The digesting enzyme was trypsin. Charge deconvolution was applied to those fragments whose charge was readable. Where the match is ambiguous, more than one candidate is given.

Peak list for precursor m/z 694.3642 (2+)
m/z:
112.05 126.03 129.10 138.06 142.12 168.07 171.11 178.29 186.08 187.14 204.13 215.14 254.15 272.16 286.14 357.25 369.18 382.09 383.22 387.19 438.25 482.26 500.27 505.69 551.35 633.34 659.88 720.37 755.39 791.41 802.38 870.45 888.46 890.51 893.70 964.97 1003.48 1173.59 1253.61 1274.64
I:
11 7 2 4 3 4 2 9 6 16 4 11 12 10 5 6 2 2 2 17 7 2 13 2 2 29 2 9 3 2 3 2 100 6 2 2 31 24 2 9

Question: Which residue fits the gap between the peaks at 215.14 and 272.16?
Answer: The spacing comes out at 57.02. That corresponds to glycine (G), residue mass 57.02.

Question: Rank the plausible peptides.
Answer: ITGLDPASPGFQGK - very high

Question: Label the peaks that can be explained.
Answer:
129.10 → y1-H2O
171.11 → int(GL)
187.14 → a2
204.13 → y2
215.14 → b2
254.15 → b3-H2O
272.16 → b3
286.14 → int(GLD)
387.19 → int(TGLD)
482.26 → b5-H2O
500.27 → b5
633.34 → y6
720.37 → y7
755.39 → b8
791.41 → y8
870.45 → y9-H2O
888.46 → y9
1003.48 → y10
1173.59 → y12
1274.64 → y13

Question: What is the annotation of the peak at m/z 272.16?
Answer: The peak at m/z 272.16 comes from b3, that is, the first 3 residues (ITG), charge 1+.

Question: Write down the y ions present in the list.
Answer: y2, y6, y7, y8, y9, y10, y12 and y13.

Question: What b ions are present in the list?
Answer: b2, b3, b5 and b8.